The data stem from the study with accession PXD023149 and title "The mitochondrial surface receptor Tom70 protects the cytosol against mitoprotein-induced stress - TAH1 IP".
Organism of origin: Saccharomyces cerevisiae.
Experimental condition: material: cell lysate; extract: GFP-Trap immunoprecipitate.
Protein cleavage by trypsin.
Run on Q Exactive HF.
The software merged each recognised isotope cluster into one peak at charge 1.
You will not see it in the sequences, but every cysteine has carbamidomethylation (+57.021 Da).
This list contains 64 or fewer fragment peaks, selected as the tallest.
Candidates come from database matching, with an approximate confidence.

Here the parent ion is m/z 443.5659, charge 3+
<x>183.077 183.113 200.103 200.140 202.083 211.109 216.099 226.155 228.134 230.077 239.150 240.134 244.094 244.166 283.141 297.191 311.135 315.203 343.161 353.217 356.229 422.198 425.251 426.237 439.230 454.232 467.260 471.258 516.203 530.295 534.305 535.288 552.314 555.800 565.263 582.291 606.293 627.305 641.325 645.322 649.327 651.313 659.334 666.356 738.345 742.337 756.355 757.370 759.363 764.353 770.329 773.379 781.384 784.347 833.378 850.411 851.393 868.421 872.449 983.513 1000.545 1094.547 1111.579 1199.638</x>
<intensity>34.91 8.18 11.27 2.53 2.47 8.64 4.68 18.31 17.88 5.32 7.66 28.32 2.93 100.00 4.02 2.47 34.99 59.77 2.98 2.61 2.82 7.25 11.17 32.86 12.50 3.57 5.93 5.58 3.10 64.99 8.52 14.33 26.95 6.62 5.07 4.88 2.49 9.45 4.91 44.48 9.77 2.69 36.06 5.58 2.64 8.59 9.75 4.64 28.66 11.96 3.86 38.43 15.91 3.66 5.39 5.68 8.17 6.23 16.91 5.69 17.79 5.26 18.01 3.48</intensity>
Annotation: y2 +PK = 244.166 | y3 +A = 315.203 | y5 +SQ = 530.295 | y6 +D = 645.322 | y7 +N = 759.363 | y8 +L = 872.449 | y9 +K = 1000.545 | y11 +AQ = 1199.638 | y2-H2O = 226.155 | y3-H2O = 297.191 | y4-H2O = 425.251 | y4-NH3 = 426.237 | y6-H2O = 627.305 | y7-NH3 = 742.337 | y9-NH3 = 983.513 | y10-NH3 = 1111.579 | y10-H2O 2+ = 555.800 | b2-H2O = 183.077 | b3-H2O = 311.135 | b4-H2O = 439.230 | b5-H2O = 552.314 | b6-H2O = 666.356 | b7-H2O = 781.384 | b8-H2O = 868.421 | int(AQ) = 200.103 | int(LN-CO) = 200.140 | int(ND-CO) = 202.083 | int(SQ) = 216.099 | int(LN) = 228.134 | int(ND) = 230.077 | int(LND) = 343.161 | int(KLN) = 356.229 | int(KLND) = 471.258
Peptide call: EAQKLNDSQAPK (prob. 0.99)
Formula: C55H93N17O21 | Calculated mass: 1327.6732 Da | Organism: Staphylococcus aureus | Cleavage: one end was not made by the enzyme